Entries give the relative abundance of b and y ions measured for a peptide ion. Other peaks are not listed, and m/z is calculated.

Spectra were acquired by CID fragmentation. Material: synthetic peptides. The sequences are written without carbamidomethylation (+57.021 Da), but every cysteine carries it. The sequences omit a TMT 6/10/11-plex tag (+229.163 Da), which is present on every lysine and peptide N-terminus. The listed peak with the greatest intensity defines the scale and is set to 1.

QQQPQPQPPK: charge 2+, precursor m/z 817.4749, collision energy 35
358.229|0.100 (b1)
376.276|0.420 (y1)
398.250|0.010 (y5 2+)
473.328|0.130 (y2)
486.287|0.190 (b2)
570.381|1.000 (y3)
614.346|0.730 (b3)
698.440|0.030 (y4)
711.399|0.050 (b4)
795.493|0.500 (y5)
839.457|0.460 (b5)
936.510|0.020 (b6)
1020.604|0.580 (y7)
1064.569|0.870 (b7)
1148.662|0.020 (y8)
1161.621|0.020 (b8)
1258.674|0.010 (b9)
1276.721|0.050 (y9)

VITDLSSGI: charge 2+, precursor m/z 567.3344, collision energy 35
189.123|0.200 (y2)
276.155|0.360 (y3)
363.187|0.320 (y4)
442.323|0.120 (b2)
476.271|0.080 (y5)
543.370|0.160 (b3)
591.298|0.080 (y6)
658.397|0.160 (b4)
692.346|0.080 (y7)
771.481|0.800 (b5)
858.513|1.000 (b6)
945.545|0.640 (b7)
1002.567|0.520 (b8)

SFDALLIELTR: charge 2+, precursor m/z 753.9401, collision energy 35
276.167|0.010 (y2)
317.202|0.060 (b1)
372.734|0.030 (y6 2+)
389.251|0.150 (y3)
464.271|0.050 (b2)
518.293|0.050 (y4)
579.298|1.000 (b3)
631.377|0.080 (y5)
650.335|0.130 (b4)
744.461|0.210 (y6)
763.419|0.220 (b5)
857.545|0.060 (y7)
876.503|0.330 (b6)
928.583|0.840 (y8)
989.587|0.170 (b7)
1043.609|0.090 (y9)
1118.630|0.240 (b8)
1190.678|0.110 (y10)
1231.714|0.060 (b9)
1332.761|0.040 (b10)

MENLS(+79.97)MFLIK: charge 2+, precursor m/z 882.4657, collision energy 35
361.211|0.100 (b1)
376.276|1.000 (y1)
489.360|0.540 (y2)
490.253|0.370 (b2)
524.279|0.040 (y6 2+)
602.444|0.370 (y3)
604.296|0.860 (b3)
637.843|0.070 (y8 2+)
702.364|0.080 (y9 2+)
717.380|0.480 (b4)
749.512|0.360 (y4)
1015.419|0.040 (b6)
1047.551|0.150 (y6)
1160.635|0.030 (y7)
1162.488|0.170 (b7)
1274.678|0.100 (y8)
1275.572|0.320 (b8)
1388.656|0.390 (b9)
1403.721|0.030 (y9)

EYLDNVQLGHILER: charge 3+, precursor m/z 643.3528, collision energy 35
304.162|0.063 (y2)
334.198|0.095 (y5 2+)
359.213|0.111 (b1)
362.709|0.111 (y6 2+)
417.246|0.254 (y3)
419.251|0.159 (y7 2+)
483.280|0.190 (y8 2+)
522.276|0.111 (b2)
530.330|0.286 (y4)
532.814|0.159 (y9 2+)
589.836|0.444 (y10 2+)
635.360|0.444 (b3)
647.349|0.063 (y11 2+)
667.389|0.254 (y5)
699.864|0.413 (b10 2+)
703.891|0.302 (y12 2+)
724.410|1.000 (y6)
750.387|0.413 (b4)
756.406|0.317 (b11 2+)
785.423|0.143 (y13 2+)
812.948|0.095 (b12 2+)
837.494|0.524 (y7)
864.430|0.841 (b5)
877.470|0.444 (b13 2+)
963.498|0.333 (b6)
965.553|0.397 (y8)
1091.557|0.143 (b7)
1204.641|0.063 (b8)
1261.663|0.063 (b9)

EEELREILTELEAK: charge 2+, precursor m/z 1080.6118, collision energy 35
359.213|0.120 (b1)
376.276|0.320 (y1)
447.313|0.570 (y2)
488.255|0.130 (b2)
564.809|0.040 (b7 2+)
573.353|0.030 (y8 2+)
576.355|0.200 (y3)
617.298|0.200 (b3)
621.351|0.010 (b8 2+)
671.874|0.030 (b9 2+)
689.440|0.490 (y4)
715.924|0.020 (y10 2+)
730.382|0.100 (b4)
736.396|0.090 (b10 2+)
772.466|0.750 (y11 2+)
792.938|0.080 (b11 2+)
818.482|0.270 (y5)
836.988|0.330 (y12 2+)
857.459|0.240 (b12 2+)
886.483|0.260 (b5)
892.978|0.390 (b13 2+)
901.509|1.000 (y13 2+)
919.530|0.360 (y6)
1015.526|0.430 (b6)
1032.614|0.420 (y7)
1128.610|0.130 (b7)
1145.698|0.290 (y8)
1241.694|0.270 (b8)
1274.740|0.390 (y9)
1342.742|0.180 (b9)
1430.842|0.080 (y10)
1471.784|0.530 (b10)
1543.926|0.140 (y11)
1584.868|0.210 (b11)
1672.968|0.080 (y12)
1713.911|0.870 (b12)
1784.948|0.340 (b13)
1802.011|0.090 (y13)

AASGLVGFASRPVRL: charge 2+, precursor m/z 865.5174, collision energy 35
301.207|0.070 (b1)
372.244|0.060 (b2)
459.276|0.050 (b3)
484.324|0.130 (y4)
516.298|0.070 (b4)
623.859|0.080 (b11 2+)
629.382|0.180 (b5)
636.383|0.030 (y12 2+)
640.425|0.020 (y5)
679.899|0.060 (y13 2+)
715.417|0.040 (y14 2+)
721.919|0.080 (b13 2+)
727.457|0.060 (y6)
728.450|0.340 (b6)
785.472|0.140 (b7)
798.494|0.050 (y7)
799.970|1.000 (b14 2+)
932.540|0.070 (b8)
945.563|0.020 (y8)
1002.584|0.060 (y9)
1003.577|0.080 (b9)
1090.609|0.040 (b10)
1101.653|0.030 (y10)
1246.711|0.150 (b11)
1271.758|0.030 (y12)
1358.790|0.020 (y13)
1429.827|0.020 (y14)
1442.832|0.040 (b13)

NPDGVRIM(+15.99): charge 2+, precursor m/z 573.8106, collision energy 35
279.137|0.030 (y2)
344.213|0.280 (b1)
435.238|0.370 (y3)
441.266|0.020 (b2)
491.288|0.190 (b7 2+)
534.307|0.010 (y4)
556.293|1.000 (b3)
591.328|0.640 (y5)
613.314|0.040 (b4)
706.355|0.010 (y6)
712.383|0.060 (b5)
803.408|0.310 (y7)
981.568|0.010 (b7)

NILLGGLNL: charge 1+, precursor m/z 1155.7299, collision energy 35
344.213|0.110 (b1)
457.297|0.340 (b2)
570.381|0.700 (b3)
586.356|0.010 (y6)
683.465|0.770 (b4)
699.440|0.020 (y7)
740.487|0.360 (b5)
797.508|0.620 (b6)
812.524|0.020 (y8)
910.592|0.910 (b7)
1024.635|1.000 (b8)

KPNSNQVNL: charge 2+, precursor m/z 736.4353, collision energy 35
443.282|0.010 (b4 2+)
500.303|0.050 (b5 2+)
564.332|0.590 (b6 2+)
587.315|0.250 (y5)
613.867|0.590 (b7 2+)
670.888|1.000 (b8 2+)
798.524|0.020 (b3)
885.442|0.140 (y8)
999.599|0.030 (b5)
1127.657|0.040 (b6)
1226.726|0.030 (b7)

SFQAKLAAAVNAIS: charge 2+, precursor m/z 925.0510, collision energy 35
592.329|0.010 (b3)
602.876|0.080 (b7 2+)
638.395|0.130 (b8 2+)
663.366|0.010 (b4)
673.913|0.270 (b9 2+)
723.448|0.260 (b10 2+)
766.954|0.050 (y13 2+)
780.469|0.430 (b11 2+)
815.988|1.000 (b12 2+)
829.478|0.020 (y9)
872.530|0.690 (b13 2+)
1020.624|0.020 (b5)
1133.708|0.020 (b6)
1204.745|0.040 (b7)
1275.782|0.030 (b8)
1346.820|0.020 (b9)
1445.888|0.020 (b10)

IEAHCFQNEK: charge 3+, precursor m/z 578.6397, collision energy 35
253.163|0.020 (y2 2+)
340.700|0.210 (b4 2+)
343.254|0.030 (b1)
374.214|0.030 (y4 2+)
376.276|0.560 (y1)
420.715|1.000 (b5 2+)
447.748|0.080 (y5 2+)
472.297|0.340 (b2)
494.250|0.530 (b6 2+)
505.318|0.360 (y2)
527.763|0.290 (y6 2+)
543.334|0.250 (b3)
558.279|0.720 (b7 2+)
596.293|0.040 (y7 2+)
615.300|0.410 (b8 2+)
619.361|0.820 (y3)
631.811|0.370 (y8 2+)
679.822|0.370 (b9 2+)
680.393|0.990 (b4)
696.332|0.030 (y9 2+)
747.420|0.460 (y4)
840.424|0.100 (b5)
894.488|0.330 (y5)
987.492|0.040 (b6)
1054.519|0.070 (y6)
1115.551|0.010 (b7)